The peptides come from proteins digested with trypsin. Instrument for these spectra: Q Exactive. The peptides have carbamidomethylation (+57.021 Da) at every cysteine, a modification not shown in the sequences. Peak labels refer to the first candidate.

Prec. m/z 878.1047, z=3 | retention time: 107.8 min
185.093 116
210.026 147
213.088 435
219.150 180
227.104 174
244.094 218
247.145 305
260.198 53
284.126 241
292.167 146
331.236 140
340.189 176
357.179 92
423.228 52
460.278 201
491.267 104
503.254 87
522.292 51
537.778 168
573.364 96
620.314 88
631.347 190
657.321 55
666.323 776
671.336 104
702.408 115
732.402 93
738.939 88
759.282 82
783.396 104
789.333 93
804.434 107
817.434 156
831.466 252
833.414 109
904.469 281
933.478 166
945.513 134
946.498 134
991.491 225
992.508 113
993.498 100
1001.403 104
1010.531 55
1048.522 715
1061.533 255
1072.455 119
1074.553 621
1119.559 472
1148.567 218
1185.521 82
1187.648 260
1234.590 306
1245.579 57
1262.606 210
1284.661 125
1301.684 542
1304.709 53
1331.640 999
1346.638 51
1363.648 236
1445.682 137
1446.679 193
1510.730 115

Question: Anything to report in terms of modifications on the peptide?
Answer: No.

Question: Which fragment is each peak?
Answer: 260.20 (y2 +IK), 331.24 (y3 +A), 460.28 (y4 +E), 573.36 (y5 +I), 702.41 (y6 +E), 817.43 (y7 +D), 904.47 (y8 +S), 991.49 (y9 +S), 1048.52 (y10 +G), 1119.56 (y11 +A), 1234.59 (y12 +D), 1331.64 (y13 +P), 666.32 (y13^2), 1445.68 (y14 +N), 292.17 (b2 +KY), 631.35 (b5 +PEI), 732.40 (b6 +T), 831.47 (b7 +V), 945.51 (b8 +N), 1074.55 (b9 +E), 537.78 (b9^2), 1187.65 (b10 +L), 1301.68 (b11 +N), 657.32 (y13-H2O^2), 1284.66 (b11-NH3), 185.09 (internal PD-CO), 213.09 (internal PD), 227.10 (internal PE), 244.09 (internal NE), 284.13 (internal PDA), 340.19 (internal PEI), 357.18 (internal NEL), 503.25 (internal YPEI), 1446.68 (y14+i)

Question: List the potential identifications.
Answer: KYPEITVNELNPDAGSSDEIEAIK (confidence 99%)
Probably mixed in: VFFTNSGAEALECAIK, charge 2, m/z 878.93; its peaks: 247.15 (b2), 491.27 (y4), 620.31 (y5), 804.43 (y7), 933.48 (y8), 1061.53 (y10), 1148.57 (y11), 1262.61 (y12), 1510.73 (y14)